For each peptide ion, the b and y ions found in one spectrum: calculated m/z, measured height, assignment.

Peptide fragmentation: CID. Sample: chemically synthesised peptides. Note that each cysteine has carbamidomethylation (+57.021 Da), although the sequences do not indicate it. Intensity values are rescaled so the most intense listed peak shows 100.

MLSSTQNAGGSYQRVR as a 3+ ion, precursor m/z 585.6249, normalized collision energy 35
175.119 = 1 (y1)
215.648 = 1 (y3++)
245.132 = 6 (b2)
274.187 = 1 (y2)
332.164 = 1 (b3)
361.209 = 1 (y5++)
419.196 = 1 (b4)
430.288 = 1 (y3)
433.236 = 1 (y7++)
461.746 = 1 (y8++)
497.265 = 1 (y9++)
520.244 = 1 (b5)
554.286 = 4 (y10++)
558.347 = 2 (y4)
618.316 = 4 (y11++)
648.302 = 1 (b6)
668.839 = 4 (y12++)
712.355 = 10 (y13++)
721.410 = 1 (y5)
741.344 = 1 (b14++)
755.871 = 100 (y14++)
762.345 = 1 (b7)
790.878 = 1 (b15++)
808.442 = 1 (y6)
812.414 = 11 (y15++)
833.382 = 1 (b8)
865.464 = 1 (y7)
890.404 = 1 (b9)
922.485 = 1 (y8)
947.425 = 1 (b10)
993.522 = 1 (y9)
1034.457 = 1 (b11)
1107.565 = 1 (y10)
1197.521 = 1 (b12)
1235.624 = 1 (y11)
1336.672 = 1 (y12)

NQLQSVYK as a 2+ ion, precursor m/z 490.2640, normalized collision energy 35
147.113 = 2 (y1)
243.109 = 39 (b2)
310.176 = 15 (y2)
356.193 = 22 (b3)
409.245 = 3 (y3)
433.243 = 7 (y7++)
484.251 = 2 (b4)
496.277 = 12 (y4)
571.283 = 1 (b5)
624.335 = 38 (y5)
670.352 = 3 (b6)
737.419 = 100 (y6)
833.415 = 5 (b7)
865.478 = 1 (y7)

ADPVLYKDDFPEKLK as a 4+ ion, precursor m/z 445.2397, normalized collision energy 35
130.102 = 1 (y3+++)
147.113 = 2 (y1)
173.116 = 1 (y4+++)
187.071 = 100 (b2)
194.650 = 1 (y3++)
205.467 = 1 (y5+++)
254.490 = 1 (y6+++)
259.171 = 2 (y4++)
260.197 = 2 (y2)
284.124 = 2 (b3)
307.697 = 7 (y5++)
331.175 = 3 (y8+++)
373.873 = 3 (y9+++)
381.231 = 39 (y6++)
383.193 = 2 (b4)
394.221 = 1 (b7++)
428.227 = 18 (y10+++)
438.745 = 17 (y7++)
451.735 = 1 (b8++)
465.922 = 5 (y11+++)
496.258 = 6 (y8++)
496.277 = 6 (b5)
498.945 = 6 (y12+++)
506.921 = 1 (b13+++)
509.248 = 12 (b9++)
517.334 = 4 (y4)
544.615 = 3 (b14+++)
560.306 = 5 (y9++)
569.638 = 75 (y14+++)
582.782 = 4 (b10++)
614.387 = 7 (y5)
631.309 = 3 (b11++)
641.838 = 7 (y10++)
659.340 = 2 (b6)
698.380 = 19 (y11++)
747.914 = 5 (y12++)
761.456 = 2 (y6)
787.435 = 1 (b7)
876.483 = 1 (y7)
991.509 = 1 (y8)
1017.489 = 1 (b9)

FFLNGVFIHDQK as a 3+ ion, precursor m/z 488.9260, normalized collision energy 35
138.089 = 1 (y2++)
147.113 = 1 (y1)
195.603 = 1 (y3++)
264.132 = 1 (y4++)
275.171 = 8 (y2)
295.144 = 24 (b2)
320.674 = 1 (y5++)
390.198 = 1 (y3)
394.208 = 3 (y6++)
408.228 = 3 (b3)
443.743 = 1 (y7++)
472.253 = 7 (y8++)
522.271 = 1 (b4)
527.257 = 3 (y4)
529.275 = 25 (y9++)
538.290 = 1 (b9++)
579.293 = 1 (b5)
585.817 = 100 (y10++)
595.803 = 10 (b10++)
640.341 = 2 (y5)
659.351 = 26 (y11++)
659.833 = 26 (b11++)
678.361 = 1 (b6)
787.410 = 4 (y6)
825.429 = 1 (b7)
886.478 = 1 (y7)
938.513 = 1 (b8)
943.500 = 1 (y8)
1057.542 = 1 (y9)

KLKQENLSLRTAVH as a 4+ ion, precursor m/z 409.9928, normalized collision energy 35
121.597 = 1 (b2++)
128.076 = 1 (y2++)
156.077 = 14 (y1)
163.595 = 1 (y3++)
166.785 = 1 (b4+++)
185.644 = 1 (b3++)
195.115 = 1 (y5+++)
214.119 = 1 (y4++)
232.810 = 1 (y6+++)
242.186 = 4 (b2)
249.674 = 1 (b4++)
255.145 = 1 (y2)
261.821 = 1 (y7+++)
285.508 = 1 (b7+++)
292.169 = 1 (y5++)
314.195 = 1 (b5++)
314.519 = 1 (b8+++)
326.182 = 2 (y3)
337.530 = 1 (y9+++)
348.711 = 3 (y6++)
352.213 = 1 (b9+++)
370.281 = 2 (b3)
371.216 = 1 (b6++)
380.544 = 1 (y10+++)
404.247 = 1 (b10+++)
423.230 = 2 (y11+++)
427.230 = 2 (y4)
471.274 = 1 (b8++)
498.340 = 8 (b4)
503.623 = 100 (y13+++)
505.791 = 13 (y9++)
527.816 = 1 (b9++)
570.312 = 6 (y10++)
583.331 = 1 (y5)
627.382 = 1 (b5)
634.341 = 9 (y11++)
656.391 = 1 (b11++)
691.909 = 4 (b12++)
696.415 = 1 (y6)
698.389 = 1 (y12++)
741.425 = 2 (b6)
741.444 = 2 (b13++)
754.931 = 1 (y13++)
783.447 = 1 (y7)
854.509 = 1 (b7)
896.531 = 1 (y8)
941.541 = 1 (b8)
1010.574 = 1 (y9)
1139.617 = 1 (y10)

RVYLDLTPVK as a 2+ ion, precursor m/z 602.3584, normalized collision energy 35
246.181 = 3 (y2)
256.177 = 1 (b2)
324.179 = 1 (b5++)
343.234 = 53 (y3)
393.242 = 1 (y7++)
419.240 = 1 (b3)
431.245 = 5 (b7++)
444.282 = 8 (y4)
474.774 = 1 (y8++)
479.771 = 3 (b8++)
529.306 = 2 (b9++)
532.324 = 4 (b4)
557.366 = 60 (y5)
647.351 = 100 (b5)
672.393 = 2 (y6)
760.435 = 12 (b6)
785.477 = 1 (y7)
861.483 = 73 (b7)
948.540 = 2 (y8)
958.536 = 1 (b8)
1047.609 = 3 (y9)
1057.604 = 28 (b9)

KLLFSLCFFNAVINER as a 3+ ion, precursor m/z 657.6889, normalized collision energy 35
242.186 = 1 (b2)
266.148 = 1 (y4++)
295.189 = 1 (b5++)
304.162 = 3 (y2)
315.682 = 4 (y5++)
351.201 = 2 (y6++)
351.731 = 2 (b6++)
355.270 = 3 (b3)
408.222 = 4 (y7++)
418.204 = 35 (y3)
431.746 = 3 (b7++)
481.756 = 6 (y8++)
502.339 = 11 (b4)
505.281 = 2 (b8++)
531.289 = 100 (y4)
555.291 = 6 (y9++)
578.815 = 8 (b9++)
589.371 = 8 (b5)
630.357 = 81 (y5)
635.836 = 32 (b10++)
671.355 = 47 (b11++)
691.848 = 4 (y11++)
701.394 = 23 (y6)
702.455 = 18 (b6)
720.889 = 49 (b12++)
735.364 = 6 (y12++)
777.431 = 18 (b13++)
808.898 = 3 (y13++)
815.437 = 28 (y7)
834.453 = 8 (b14++)
862.486 = 9 (b7)
865.440 = 7 (y14++)
898.974 = 4 (b15++)
921.982 = 3 (y15++)
962.505 = 5 (y8)
1009.554 = 7 (b8)
1109.574 = 2 (y9)
1156.622 = 6 (b9)
1269.604 = 1 (y10)
1270.665 = 1 (b10)
1341.702 = 1 (b11)
1440.771 = 1 (b12)

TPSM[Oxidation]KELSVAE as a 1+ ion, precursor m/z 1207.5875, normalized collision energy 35
405.198 = 1 (y4)
433.175 = 1 (b4)
518.282 = 1 (y5)
561.270 = 3 (b5)
647.325 = 1 (y6)
690.313 = 4 (b6)
775.420 = 6 (y7)
803.397 = 15 (b7)
890.429 = 16 (b8)
922.455 = 7 (y8)
989.497 = 100 (b9)
1009.487 = 23 (y9)
1060.534 = 60 (b10)
1106.540 = 1 (y10)

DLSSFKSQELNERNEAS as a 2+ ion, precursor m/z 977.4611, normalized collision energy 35
306.130 = 1 (y3)
316.150 = 2 (b3)
403.182 = 1 (b4)
420.173 = 1 (y4)
447.222 = 1 (b8++)
511.743 = 1 (b9++)
531.247 = 1 (y9++)
550.251 = 6 (b5)
568.285 = 1 (b10++)
576.274 = 22 (y5)
595.276 = 1 (y10++)
625.307 = 1 (b11++)
638.792 = 1 (y11++)
678.346 = 4 (b6)
689.828 = 2 (b12++)
702.839 = 9 (y12++)
705.316 = 15 (y6)
765.378 = 9 (b7)
767.878 = 17 (b13++)
776.374 = 12 (y13++)
819.359 = 41 (y7)
819.890 = 41 (y14++)
824.900 = 8 (b14++)
889.421 = 51 (b15++)
893.436 = 10 (b8)
924.940 = 22 (b16++)
932.443 = 30 (y8)
1022.479 = 9 (b9)
1061.486 = 28 (y9)
1135.563 = 7 (b10)
1189.544 = 21 (y10)
1249.606 = 5 (b11)
1276.576 = 100 (y11)
1378.649 = 8 (b12)
1404.671 = 21 (y12)
1534.750 = 4 (b13)
1551.740 = 4 (y13)
1638.772 = 2 (y14)
1648.792 = 1 (b14)
1725.804 = 1 (y15)
1777.835 = 1 (b15)
1848.872 = 1 (b16)

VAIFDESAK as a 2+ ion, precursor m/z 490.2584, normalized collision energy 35
147.113 = 1 (y1)
171.113 = 29 (b2)
218.150 = 1 (y2)
275.129 = 1 (y5++)
284.197 = 18 (b3)
305.182 = 2 (y3)
348.664 = 1 (y6++)
405.206 = 70 (y7++)
431.265 = 6 (b4)
434.225 = 7 (y4)
440.724 = 2 (y8++)
546.292 = 4 (b5)
549.251 = 21 (y5)
675.335 = 2 (b6)
696.320 = 86 (y6)
762.367 = 1 (b7)
809.404 = 100 (y7)
833.404 = 2 (b8)
880.441 = 11 (y8)

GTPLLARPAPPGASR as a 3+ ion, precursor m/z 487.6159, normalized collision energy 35
159.076 = 11 (b2)
167.098 = 1 (y3++)
175.119 = 2 (y1)
195.608 = 1 (y4++)
244.135 = 3 (y5++)
256.129 = 1 (b3)
262.151 = 1 (y2)
292.661 = 38 (y6++)
328.180 = 1 (y7++)
333.188 = 5 (y3)
355.221 = 69 (b7++)
369.213 = 11 (b4)
376.706 = 28 (y8++)
390.210 = 3 (y4)
403.748 = 5 (b8++)
439.266 = 22 (b9++)
454.757 = 23 (y9++)
487.262 = 1 (y5)
490.275 = 1 (y10++)
536.319 = 1 (b11++)
546.817 = 47 (y11++)
553.334 = 6 (b6)
584.315 = 16 (y6)
600.348 = 1 (b13++)
603.359 = 12 (y12++)
651.886 = 100 (y13++)
655.352 = 2 (y7)
702.410 = 1 (y14++)
709.436 = 14 (b7)
752.405 = 46 (y8)
806.488 = 2 (b8)
877.525 = 10 (b9)
974.578 = 1 (b10)
1128.652 = 1 (b12)

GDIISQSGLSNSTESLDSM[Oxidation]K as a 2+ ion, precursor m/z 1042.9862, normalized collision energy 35
294.148 = 1 (y2)
381.180 = 11 (y3)
399.224 = 6 (b4)
486.256 = 4 (b5)
496.207 = 25 (y4)
564.248 = 1 (y10++)
609.291 = 10 (y5)
614.314 = 7 (b6)
664.306 = 1 (y12++)
692.817 = 1 (y13++)
696.323 = 47 (y6)
701.346 = 10 (b7)
736.333 = 3 (y14++)
758.368 = 6 (b8)
800.362 = 6 (y15++)
825.366 = 18 (y7)
843.878 = 19 (y16++)
871.452 = 25 (b9)
900.420 = 17 (y17++)
926.414 = 20 (y8)
958.484 = 15 (b10)
1013.446 = 33 (y9)
1014.476 = 21 (y19++)
1072.527 = 5 (b11)
1127.489 = 43 (y10)
1159.559 = 6 (b12)
1214.521 = 100 (y11)
1260.607 = 4 (b13)
1327.605 = 17 (y12)
1384.626 = 44 (y13)
1389.649 = 15 (b14)
1471.658 = 42 (y14)
1476.681 = 4 (b15)
1589.765 = 9 (b16)
1599.717 = 8 (y15)
1686.749 = 27 (y16)
1704.792 = 9 (b17)
1791.824 = 1 (b18)
1799.833 = 1 (y17)
1912.917 = 1 (y18)
1938.860 = 1 (b19)

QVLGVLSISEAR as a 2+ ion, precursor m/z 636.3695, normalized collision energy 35
228.134 = 7 (b2)
246.156 = 6 (y2)
341.218 = 7 (b3)
375.199 = 13 (y3)
398.240 = 3 (b4)
462.231 = 35 (y4)
466.264 = 1 (y9++)
497.308 = 14 (b5)
522.806 = 17 (y10++)
572.340 = 1 (y11++)
575.315 = 18 (y5)
610.392 = 13 (b6)
662.347 = 61 (y6)
697.424 = 5 (b7)
775.431 = 100 (y7)
810.508 = 5 (b8)
874.499 = 8 (y8)
897.540 = 8 (b9)
931.521 = 27 (y9)
1026.583 = 2 (b10)
1044.605 = 37 (y10)
1097.620 = 1 (b11)
1143.673 = 1 (y11)

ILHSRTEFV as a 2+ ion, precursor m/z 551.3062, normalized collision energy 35
226.137 = 1 (b4++)
227.175 = 4 (b2)
265.155 = 6 (y2)
304.187 = 2 (b5++)
326.177 = 1 (y5++)
354.711 = 1 (b6++)
364.234 = 9 (b3)
394.197 = 1 (y3)
419.233 = 7 (b7++)
438.222 = 100 (y7++)
451.266 = 3 (b4)
492.767 = 71 (b8++)
494.764 = 16 (y8++)
607.367 = 2 (b5)
651.346 = 3 (y5)
708.415 = 2 (b6)
738.378 = 14 (y6)
837.458 = 9 (b7)
875.437 = 15 (y7)
984.526 = 2 (b8)
988.521 = 1 (y8)